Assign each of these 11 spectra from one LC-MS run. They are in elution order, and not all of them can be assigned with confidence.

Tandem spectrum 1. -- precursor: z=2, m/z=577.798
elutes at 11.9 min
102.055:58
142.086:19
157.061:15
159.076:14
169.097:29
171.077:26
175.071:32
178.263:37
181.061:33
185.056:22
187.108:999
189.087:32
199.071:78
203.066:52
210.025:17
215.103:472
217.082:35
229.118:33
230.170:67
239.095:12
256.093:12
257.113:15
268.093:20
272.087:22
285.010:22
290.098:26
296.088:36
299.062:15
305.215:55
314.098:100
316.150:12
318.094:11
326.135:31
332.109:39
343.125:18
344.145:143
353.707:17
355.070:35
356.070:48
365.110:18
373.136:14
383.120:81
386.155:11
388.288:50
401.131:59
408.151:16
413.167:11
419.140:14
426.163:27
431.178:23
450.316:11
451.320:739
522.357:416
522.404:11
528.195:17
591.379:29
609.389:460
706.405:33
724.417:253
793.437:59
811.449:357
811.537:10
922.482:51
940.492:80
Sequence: DVESDSAK[+304.2071]
Reliability: high, 99%
Interpreted peaks: 102.055 = immonium E; 159.076 = internal-SA; 175.071 = internal-SD-CO; 185.056 = internal-SD-H2O; 187.108 = a2; 189.087 = internal-ES-CO; 199.071 = internal-ES-H2O; 203.066 = internal-SD; 215.103 = b2; 217.082 = internal-ES; 229.118 = internal-VE; 272.087 = internal-SDS-H2O; 290.098 = internal-SDS; 305.215 = tag ion; 314.098 = internal-ESD-H2O; 316.150 = a3; 326.135 = b3-H2O; 332.109 = internal-ESD; 344.145 = b3; 353.707 = y4-H2O++; 413.167 = b4-H2O; 419.140 = internal-ESDS; 431.178 = b4; 451.320 = y1; 522.357 = y2; 528.195 = b5-H2O; 591.379 = y3-H2O; 609.389 = y3; 706.405 = y4-H2O; 724.417 = y4; 793.437 = y5-H2O; 811.449 = y5; 922.482 = y6-H2O; 940.492 = y6

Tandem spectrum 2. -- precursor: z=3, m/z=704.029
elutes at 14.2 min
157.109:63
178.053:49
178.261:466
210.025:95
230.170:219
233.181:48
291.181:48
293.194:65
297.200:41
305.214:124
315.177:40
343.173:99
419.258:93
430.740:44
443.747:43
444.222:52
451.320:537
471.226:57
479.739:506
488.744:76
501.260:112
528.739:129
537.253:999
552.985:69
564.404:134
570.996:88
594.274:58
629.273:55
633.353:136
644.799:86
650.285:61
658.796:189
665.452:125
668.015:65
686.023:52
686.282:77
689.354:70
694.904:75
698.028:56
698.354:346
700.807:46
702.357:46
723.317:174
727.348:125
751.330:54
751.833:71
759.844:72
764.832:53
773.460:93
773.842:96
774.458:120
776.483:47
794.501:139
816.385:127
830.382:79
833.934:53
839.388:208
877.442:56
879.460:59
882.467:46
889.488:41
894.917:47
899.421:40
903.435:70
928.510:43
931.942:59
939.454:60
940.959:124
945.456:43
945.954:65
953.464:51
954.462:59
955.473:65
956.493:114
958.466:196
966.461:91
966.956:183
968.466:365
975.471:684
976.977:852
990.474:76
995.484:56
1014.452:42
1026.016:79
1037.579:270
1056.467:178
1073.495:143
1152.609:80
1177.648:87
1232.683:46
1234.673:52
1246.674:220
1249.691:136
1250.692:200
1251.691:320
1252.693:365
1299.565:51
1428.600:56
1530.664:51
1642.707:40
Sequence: RGETSGRVDDNEETIK[+304.2071]
Reliability: high, 99%
Interpreted peaks: 305.214 = tag ion; 315.177 = a3; 343.173 = b3; 444.222 = b4; 451.320 = y1; 471.226 = b9-NH3++; 479.739 = b9++; 528.739 = b10-NH3++; 537.253 = b10++; 564.404 = y2; 594.274 = b11++; 650.285 = b12-NH3++; 658.796 = b12++; 665.452 = y3; 698.028 = precursor-H2O+++; 698.354 = precursor-NH3+++; 723.317 = b13++; 727.348 = b7-NH3; 764.832 = b14-H2O++; 773.842 = b14++; 776.483 = y4-H2O; 794.501 = y4; 830.382 = b15++; 833.934 = y12++; 958.466 = b9; 1037.579 = y6; 1056.467 = b10-NH3; 1073.495 = b10; 1152.609 = y7; 1299.565 = b12-NH3; 1428.600 = b13-NH3

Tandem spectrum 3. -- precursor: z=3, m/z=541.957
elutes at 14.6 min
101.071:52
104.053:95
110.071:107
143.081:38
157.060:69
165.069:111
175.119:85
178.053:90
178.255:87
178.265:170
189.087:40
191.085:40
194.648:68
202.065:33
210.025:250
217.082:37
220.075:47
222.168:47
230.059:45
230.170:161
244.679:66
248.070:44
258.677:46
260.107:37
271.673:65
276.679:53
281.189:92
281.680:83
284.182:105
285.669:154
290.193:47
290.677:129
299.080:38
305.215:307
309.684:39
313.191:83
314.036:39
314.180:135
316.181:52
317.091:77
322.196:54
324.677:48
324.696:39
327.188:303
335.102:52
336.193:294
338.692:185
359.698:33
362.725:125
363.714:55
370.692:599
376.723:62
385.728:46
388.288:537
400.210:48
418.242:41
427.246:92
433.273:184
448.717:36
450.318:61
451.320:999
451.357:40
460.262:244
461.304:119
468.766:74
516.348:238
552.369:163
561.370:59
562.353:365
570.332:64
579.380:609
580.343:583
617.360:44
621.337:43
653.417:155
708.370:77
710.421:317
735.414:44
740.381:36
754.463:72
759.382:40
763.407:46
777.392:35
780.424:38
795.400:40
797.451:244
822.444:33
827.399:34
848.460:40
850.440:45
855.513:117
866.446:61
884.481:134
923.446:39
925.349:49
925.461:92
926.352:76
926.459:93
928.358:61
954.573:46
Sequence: M[+15.9949]K[+304.2071]C[+57.0215]SSMQK[+304.2071]
Reliability: high, 99%
Interpreted peaks: 101.071 = immonium Q; 104.053 = immonium M; 281.680 = y2-NH3++; 290.193 = y2++; 290.677 = b2++; 305.215 = tag ion; 317.091 = internal-C[+57.0215]SS-H2O; 335.102 = internal-C[+57.0215]SS; 370.692 = b3++; 448.717 = b5-H2O++; 451.320 = y1; 516.348 = b2-CH4SO; 561.370 = y2-H2O; 562.353 = y2-NH3; 579.380 = y2; 580.343 = b2; 710.421 = y3; 740.381 = b3; 763.407 = b4-CH4SO; 780.424 = y4-NH3; 797.451 = y4; 827.399 = b4; 850.440 = b5-CH4SO; 884.481 = y5

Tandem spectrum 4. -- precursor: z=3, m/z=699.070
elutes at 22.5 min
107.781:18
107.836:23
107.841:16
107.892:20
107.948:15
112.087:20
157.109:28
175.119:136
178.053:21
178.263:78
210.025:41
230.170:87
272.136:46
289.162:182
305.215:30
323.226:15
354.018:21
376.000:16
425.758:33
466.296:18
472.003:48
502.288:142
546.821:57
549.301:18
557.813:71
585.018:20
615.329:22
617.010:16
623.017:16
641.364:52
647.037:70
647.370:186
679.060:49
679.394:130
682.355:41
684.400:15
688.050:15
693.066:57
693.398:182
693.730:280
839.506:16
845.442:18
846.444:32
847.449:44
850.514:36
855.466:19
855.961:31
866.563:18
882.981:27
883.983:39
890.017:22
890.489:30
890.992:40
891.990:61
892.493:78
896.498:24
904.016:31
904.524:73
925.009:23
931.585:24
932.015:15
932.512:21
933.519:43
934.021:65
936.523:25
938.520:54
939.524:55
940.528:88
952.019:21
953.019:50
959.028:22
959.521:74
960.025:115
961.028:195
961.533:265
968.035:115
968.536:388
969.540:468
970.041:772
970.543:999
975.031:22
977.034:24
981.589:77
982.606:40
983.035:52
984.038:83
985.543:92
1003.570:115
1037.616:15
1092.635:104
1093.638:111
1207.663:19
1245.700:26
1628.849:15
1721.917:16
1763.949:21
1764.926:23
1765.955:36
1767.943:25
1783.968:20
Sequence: [+304.2071]-K[+304.2071]EDIEK[+304.2071]ENR + a sodium ion in place of a proton (+21.982 Da) (site open)
Reliability: fairly high, 90%
Interpreted peaks: 112.087 = immonium R-NH3; 157.109 = y1-H2O; 175.119 = y1; 272.136 = y2-NH3; 289.162 = y2; 305.215 = tag ion; 425.758 = y4++; 502.288 = b3++; 546.821 = y6++; 615.329 = y7++; 693.066 = precursor-H2O+++; 693.398 = precursor-NH3+++; 693.730 = precursor-NH3+++ isotope; 839.506 = b6++; 850.514 = y4; 866.563 = b2; 904.016 = b7++; 961.533 = y5-H2O; 1003.570 = b3; 1092.635 = y6; 1093.638 = y6 isotope; 1245.700 = b5

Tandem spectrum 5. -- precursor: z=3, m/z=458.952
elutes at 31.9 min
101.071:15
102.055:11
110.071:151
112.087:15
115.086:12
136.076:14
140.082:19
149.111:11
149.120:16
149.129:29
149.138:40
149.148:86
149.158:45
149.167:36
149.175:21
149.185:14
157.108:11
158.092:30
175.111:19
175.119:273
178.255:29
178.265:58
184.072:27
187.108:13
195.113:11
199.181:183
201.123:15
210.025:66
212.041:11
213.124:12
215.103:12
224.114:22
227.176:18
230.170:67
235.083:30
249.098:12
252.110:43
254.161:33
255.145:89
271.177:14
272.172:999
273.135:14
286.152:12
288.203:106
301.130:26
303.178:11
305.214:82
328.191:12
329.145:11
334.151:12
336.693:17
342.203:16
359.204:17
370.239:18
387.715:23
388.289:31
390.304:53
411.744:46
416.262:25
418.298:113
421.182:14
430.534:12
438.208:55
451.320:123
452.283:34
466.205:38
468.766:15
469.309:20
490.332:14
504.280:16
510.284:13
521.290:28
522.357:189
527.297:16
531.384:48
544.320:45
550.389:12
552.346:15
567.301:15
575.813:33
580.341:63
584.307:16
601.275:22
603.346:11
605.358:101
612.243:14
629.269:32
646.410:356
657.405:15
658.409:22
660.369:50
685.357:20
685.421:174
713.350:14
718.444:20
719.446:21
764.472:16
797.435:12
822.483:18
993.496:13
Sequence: K[+304.2071]GDIIQLQR
Reliability: fairly high, 90%
Interpreted peaks: 101.071 = immonium Q; 112.087 = immonium R-NH3; 157.108 = y1-H2O; 158.092 = y1-NH3; 175.119 = y1; 286.152 = y2-NH3; 303.178 = y2; 305.214 = tag ion; 416.262 = y3; 490.332 = b2; 527.297 = y4-NH3; 544.320 = y4; 605.358 = b3; 657.405 = y5; 718.444 = b4

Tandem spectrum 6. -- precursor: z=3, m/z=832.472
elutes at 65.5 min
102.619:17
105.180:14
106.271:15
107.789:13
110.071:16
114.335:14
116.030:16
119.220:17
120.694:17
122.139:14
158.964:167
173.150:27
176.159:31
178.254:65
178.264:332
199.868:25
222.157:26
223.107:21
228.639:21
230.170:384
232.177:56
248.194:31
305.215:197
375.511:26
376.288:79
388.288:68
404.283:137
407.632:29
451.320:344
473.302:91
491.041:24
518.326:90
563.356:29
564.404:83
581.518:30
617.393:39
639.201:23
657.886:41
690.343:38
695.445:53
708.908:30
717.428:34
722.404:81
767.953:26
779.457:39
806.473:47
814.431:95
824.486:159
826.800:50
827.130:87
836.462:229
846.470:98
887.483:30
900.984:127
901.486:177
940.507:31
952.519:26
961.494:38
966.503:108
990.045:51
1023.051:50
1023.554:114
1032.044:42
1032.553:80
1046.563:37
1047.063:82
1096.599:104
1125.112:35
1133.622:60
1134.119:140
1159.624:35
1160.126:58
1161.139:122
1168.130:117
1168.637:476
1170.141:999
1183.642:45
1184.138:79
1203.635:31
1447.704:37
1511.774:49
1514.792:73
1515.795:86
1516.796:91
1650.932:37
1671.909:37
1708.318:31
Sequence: [+304.2071]-VNVK[+304.2071]NEEIDEMIK[+304.2071] with a sodium ion in place of a proton (+21.982 Da); the site is not settled
Reliability: fairly high, 90%
Interpreted peaks: 305.215 = tag ion; 376.288 = a1; 404.283 = b1; 451.320 = y1; 518.326 = b2; 564.404 = y2; 617.393 = b3; 695.445 = y3; 767.953 = b8++; 806.473 = y4-H2O; 824.486 = y4; 826.800 = precursor-NH3+++; 827.130 = precursor-NH3+++ isotope; 836.462 = b9++; 900.984 = b10++; 901.486 = b10++ isotope; 961.494 = y5; 966.503 = b11++; 1023.051 = b12++; 1023.554 = b12++ isotope; 1046.563 = y12++; 1047.063 = y12++ isotope; 1671.909 = b9

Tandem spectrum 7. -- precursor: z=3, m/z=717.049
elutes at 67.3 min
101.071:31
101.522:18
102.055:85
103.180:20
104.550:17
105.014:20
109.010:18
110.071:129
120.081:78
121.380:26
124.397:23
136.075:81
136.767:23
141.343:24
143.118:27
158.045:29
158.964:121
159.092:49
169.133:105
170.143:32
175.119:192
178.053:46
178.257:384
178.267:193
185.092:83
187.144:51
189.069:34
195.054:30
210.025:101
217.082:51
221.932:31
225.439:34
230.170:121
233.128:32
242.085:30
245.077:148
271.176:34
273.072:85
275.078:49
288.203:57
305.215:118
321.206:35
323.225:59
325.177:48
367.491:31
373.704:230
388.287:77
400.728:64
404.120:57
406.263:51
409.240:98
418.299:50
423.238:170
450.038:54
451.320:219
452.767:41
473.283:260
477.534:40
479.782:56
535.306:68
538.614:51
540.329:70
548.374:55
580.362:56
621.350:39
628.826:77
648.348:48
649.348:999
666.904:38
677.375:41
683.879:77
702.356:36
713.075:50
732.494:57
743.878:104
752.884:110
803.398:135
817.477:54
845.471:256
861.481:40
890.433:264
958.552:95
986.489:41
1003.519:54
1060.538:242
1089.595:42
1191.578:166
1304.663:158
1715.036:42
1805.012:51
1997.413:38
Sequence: [+304.2071]-TENPVIMGLSSQN[+0.9840]GQLR
Reliability: fairly high, 95%
Interpreted peaks: 101.071 = immonium Q; 102.055 = immonium E; 175.119 = y1; 271.176 = y2-NH3; 288.203 = y2; 305.215 = tag ion; 406.263 = b1; 473.283 = y4; 535.306 = b2; 621.350 = a3; 649.348 = b3; 803.398 = y7; 817.477 = a5; 845.471 = b5; 890.433 = y8; 958.552 = b6; 986.489 = y9-NH3; 1003.519 = y9; 1060.538 = y10; 1089.595 = b7; 1191.578 = y11; 1304.663 = y12

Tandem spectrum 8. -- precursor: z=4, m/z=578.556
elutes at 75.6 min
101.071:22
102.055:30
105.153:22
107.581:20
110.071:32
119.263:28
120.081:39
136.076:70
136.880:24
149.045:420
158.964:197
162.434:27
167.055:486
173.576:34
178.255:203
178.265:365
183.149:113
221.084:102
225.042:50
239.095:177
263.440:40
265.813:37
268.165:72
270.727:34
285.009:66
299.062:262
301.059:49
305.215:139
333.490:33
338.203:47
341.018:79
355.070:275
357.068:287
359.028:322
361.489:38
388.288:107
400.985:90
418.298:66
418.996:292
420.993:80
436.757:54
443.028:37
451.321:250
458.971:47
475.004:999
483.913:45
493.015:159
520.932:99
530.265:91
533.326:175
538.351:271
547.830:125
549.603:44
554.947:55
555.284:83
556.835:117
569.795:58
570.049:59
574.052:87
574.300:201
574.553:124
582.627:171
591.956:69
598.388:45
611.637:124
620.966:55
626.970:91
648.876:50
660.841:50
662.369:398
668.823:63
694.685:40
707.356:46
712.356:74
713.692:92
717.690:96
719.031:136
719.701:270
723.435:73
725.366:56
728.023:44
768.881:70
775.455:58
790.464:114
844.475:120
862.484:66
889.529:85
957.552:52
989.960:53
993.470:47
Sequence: [+304.2071]-IDELSLYSVPEGQSK[+304.2071] plus a calcium ion in place of two protons (+37.947 Da), site not determined
Reliability: fairly high, 90%
Interpreted peaks: 101.071 = immonium Q; 102.055 = immonium E; 136.076 = immonium Y; 305.215 = tag ion; 418.298 = b1; 451.321 = y1; 533.326 = b2; 538.351 = y2; 574.052 = precursor-H2O++++; 574.300 = precursor-NH3++++; 574.553 = precursor-NH3++++ isotope; 662.369 = b3; 668.823 = y9++; 723.435 = y4; 725.366 = y10++; 768.881 = y11++; 775.455 = b4; 844.475 = b5-H2O; 862.484 = b5; 957.552 = b6-H2O

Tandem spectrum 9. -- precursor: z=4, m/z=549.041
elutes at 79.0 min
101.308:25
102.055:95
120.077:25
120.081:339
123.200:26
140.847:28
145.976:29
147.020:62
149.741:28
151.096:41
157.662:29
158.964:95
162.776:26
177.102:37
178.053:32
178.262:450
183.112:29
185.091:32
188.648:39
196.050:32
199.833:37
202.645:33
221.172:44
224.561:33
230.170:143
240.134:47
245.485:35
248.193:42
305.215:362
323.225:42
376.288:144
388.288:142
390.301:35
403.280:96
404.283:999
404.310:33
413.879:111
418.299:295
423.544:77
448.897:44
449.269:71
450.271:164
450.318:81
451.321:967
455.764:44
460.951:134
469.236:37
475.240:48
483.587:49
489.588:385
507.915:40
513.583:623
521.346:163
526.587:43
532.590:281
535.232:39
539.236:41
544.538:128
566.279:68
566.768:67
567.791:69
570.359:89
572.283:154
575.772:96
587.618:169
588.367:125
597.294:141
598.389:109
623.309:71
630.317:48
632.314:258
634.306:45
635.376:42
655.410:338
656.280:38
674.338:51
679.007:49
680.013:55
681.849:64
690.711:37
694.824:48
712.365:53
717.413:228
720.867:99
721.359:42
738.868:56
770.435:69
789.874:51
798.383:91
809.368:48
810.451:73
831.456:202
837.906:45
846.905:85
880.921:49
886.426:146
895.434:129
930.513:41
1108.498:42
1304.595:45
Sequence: [+304.2071]-VPSENVLGEVGDGFK[+304.2071] with a calcium ion in place of two protons (+37.947 Da); the site is not settled
Reliability: fairly high, 90%
Interpreted peaks: 102.055 = immonium E; 120.081 = immonium F; 185.091 = internal-PS; 305.215 = tag ion; 376.288 = a1; 404.283 = b1; 451.321 = y1; 544.538 = precursor-H2O++++; 566.768 = y8-H2O++; 570.359 = b3-H2O; 575.772 = y8++; 588.367 = b3; 598.389 = y2; 623.309 = y9-H2O++; 632.314 = y9++; 655.410 = y3; 681.849 = y10++; 717.413 = b4; 738.868 = y11++; 770.435 = y4; 831.456 = b5; 837.906 = y13-H2O++; 846.905 = y13++; 886.426 = y14-H2O++; 895.434 = y14++; 930.513 = b6

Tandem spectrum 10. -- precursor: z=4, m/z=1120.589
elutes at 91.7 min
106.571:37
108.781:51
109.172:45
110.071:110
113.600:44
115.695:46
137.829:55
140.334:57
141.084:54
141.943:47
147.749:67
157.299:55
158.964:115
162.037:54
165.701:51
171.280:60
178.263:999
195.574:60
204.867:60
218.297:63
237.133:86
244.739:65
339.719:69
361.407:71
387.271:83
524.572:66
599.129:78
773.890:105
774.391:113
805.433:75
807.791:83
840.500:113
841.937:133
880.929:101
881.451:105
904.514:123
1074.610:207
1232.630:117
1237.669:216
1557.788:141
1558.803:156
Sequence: [+304.2071]-AEFASAC[+57.0215]TPGLHVDLSAAGSEIK[+304.2071]PEVSSSMPAAVDVLR as its M+1 isotope
Reliability: low, 60%
Interpreted peaks: 110.071 = immonium H; 387.271 = y3; 773.890 = b12++; 774.391 = b12++ isotope; 840.500 = y8; 880.929 = b14++; 1232.630 = y12; 1557.788 = y15; 1558.803 = y15 isotope

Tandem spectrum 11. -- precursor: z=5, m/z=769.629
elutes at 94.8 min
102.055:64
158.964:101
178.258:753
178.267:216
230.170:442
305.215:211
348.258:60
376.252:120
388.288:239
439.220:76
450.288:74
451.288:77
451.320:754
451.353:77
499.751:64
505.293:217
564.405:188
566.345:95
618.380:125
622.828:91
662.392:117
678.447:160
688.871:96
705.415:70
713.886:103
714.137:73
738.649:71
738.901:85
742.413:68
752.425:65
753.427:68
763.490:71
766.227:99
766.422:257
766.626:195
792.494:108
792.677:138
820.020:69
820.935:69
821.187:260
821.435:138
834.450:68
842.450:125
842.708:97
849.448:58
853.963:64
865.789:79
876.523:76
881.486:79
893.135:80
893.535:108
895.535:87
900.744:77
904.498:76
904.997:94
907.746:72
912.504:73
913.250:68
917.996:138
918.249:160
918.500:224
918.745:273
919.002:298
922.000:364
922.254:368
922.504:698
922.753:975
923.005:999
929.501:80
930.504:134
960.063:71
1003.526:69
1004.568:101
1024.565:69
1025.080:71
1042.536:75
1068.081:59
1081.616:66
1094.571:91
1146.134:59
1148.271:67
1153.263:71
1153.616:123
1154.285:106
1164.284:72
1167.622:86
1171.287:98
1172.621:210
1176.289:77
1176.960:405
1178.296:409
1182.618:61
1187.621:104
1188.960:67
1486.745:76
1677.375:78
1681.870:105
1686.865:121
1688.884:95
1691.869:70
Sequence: [+304.2071]-AELSEGK[+304.2071]C[+57.0215]AELEEELK[+304.2071]TVTNNLK[+304.2071] and a sodium ion in place of a proton (+21.982 Da), position not fixed by the fragments
Reliability: fairly high, 90%
Interpreted peaks: 102.055 = immonium E; 305.215 = tag ion; 348.258 = a1; 376.252 = b1; 451.320 = y1; 505.293 = b2; 564.405 = y2; 618.380 = b3; 662.392 = b7++; 678.447 = y3; 705.415 = b4; 742.413 = b8++; 763.490 = y8++; 766.227 = precursor-NH3^5; 766.422 = precursor-NH3^5 isotope; 766.626 = precursor-NH3^5 2nd isotope; 792.494 = y4; 820.020 = y9++; 834.450 = b5; 842.450 = b10++; 876.523 = y5-NH3; 893.535 = y5; 895.535 = y10++; 960.063 = y11++; 1024.565 = y12++; 1688.884 = b22-NH3++

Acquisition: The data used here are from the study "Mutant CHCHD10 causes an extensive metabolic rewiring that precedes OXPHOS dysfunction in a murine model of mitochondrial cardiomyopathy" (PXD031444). The sample derives from Mus musculus. The study asks how mutant CHCHD10 drives metabolic rewiring and the mitochondrial integrated stress response in the heart before bioenergetic failure. Heart tissue from CHCHD10 knock-in mutant mice and wild-type controls was profiled by proteomics. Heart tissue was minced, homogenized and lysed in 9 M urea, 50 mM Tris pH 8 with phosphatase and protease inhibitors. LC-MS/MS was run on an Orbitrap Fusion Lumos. The sample: material: heart. Digestion protease: trypsin. Acquisition: HCD on Orbitrap Fusion Lumos.